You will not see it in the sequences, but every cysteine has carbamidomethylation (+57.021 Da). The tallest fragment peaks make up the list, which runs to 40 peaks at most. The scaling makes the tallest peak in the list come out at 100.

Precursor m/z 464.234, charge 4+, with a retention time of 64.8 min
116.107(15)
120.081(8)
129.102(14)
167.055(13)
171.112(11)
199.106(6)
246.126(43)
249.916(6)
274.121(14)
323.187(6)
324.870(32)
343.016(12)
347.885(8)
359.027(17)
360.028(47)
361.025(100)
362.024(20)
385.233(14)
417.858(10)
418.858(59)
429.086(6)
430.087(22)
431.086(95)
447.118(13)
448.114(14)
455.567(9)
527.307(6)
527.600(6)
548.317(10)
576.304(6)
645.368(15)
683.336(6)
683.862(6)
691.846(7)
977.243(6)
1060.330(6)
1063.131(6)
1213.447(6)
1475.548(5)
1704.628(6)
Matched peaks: 246.126 a2 | 274.121 b2 | 323.187 y5++ | 527.600 y12+++ | 548.317 y4 | 645.368 y5 | 683.336 y10-NH3++ | 691.846 y10++
Sequences that fit:
- CLPTPK[+114.0429]CHTPPLYR | 90%
Formula: C81H128N24O22S2 | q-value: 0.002 | Source protein: Large ribosomal subunit protein eL20 (RPL18A, Q02543) | Location: 16-29 | Organism: Homo sapiens

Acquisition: Sample from Homo sapiens. Proteins were proteolysed with trypsin. Spectra were acquired on Q Exactive.